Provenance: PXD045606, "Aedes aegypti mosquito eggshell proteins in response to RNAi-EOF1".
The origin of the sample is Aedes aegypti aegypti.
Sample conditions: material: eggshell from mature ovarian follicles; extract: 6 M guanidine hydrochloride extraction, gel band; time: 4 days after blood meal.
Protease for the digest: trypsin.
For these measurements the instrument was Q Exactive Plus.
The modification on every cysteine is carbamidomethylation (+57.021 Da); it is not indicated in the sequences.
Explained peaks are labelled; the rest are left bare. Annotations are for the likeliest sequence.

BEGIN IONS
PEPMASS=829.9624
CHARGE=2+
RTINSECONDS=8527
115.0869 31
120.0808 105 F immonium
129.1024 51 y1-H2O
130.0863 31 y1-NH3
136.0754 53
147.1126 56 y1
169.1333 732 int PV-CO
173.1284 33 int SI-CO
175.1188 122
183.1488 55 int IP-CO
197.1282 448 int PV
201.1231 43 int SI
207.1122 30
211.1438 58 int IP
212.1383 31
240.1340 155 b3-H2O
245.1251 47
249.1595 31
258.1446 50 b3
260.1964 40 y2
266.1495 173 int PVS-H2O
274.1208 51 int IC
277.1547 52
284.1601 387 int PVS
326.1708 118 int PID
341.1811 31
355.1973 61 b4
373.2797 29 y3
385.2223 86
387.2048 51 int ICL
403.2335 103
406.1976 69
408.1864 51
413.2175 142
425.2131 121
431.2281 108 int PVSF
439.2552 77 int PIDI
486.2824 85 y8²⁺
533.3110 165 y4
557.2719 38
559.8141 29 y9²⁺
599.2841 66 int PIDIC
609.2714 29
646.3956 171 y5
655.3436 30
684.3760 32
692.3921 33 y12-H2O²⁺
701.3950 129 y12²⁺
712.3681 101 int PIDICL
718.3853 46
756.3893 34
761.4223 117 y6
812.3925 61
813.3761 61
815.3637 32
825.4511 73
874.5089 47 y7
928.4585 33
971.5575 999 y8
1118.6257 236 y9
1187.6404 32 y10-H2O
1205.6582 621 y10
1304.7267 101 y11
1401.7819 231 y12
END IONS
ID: GSIPVSFPIDICLLK
Confidence in the match: near certain, 99%
Close rivals: none close
Elemental formula: C77H127N17O21S
Share of listed intensity explained: 81%
Bond coverage: 12 of 14
Precursor neutral mass: 1657.910 Da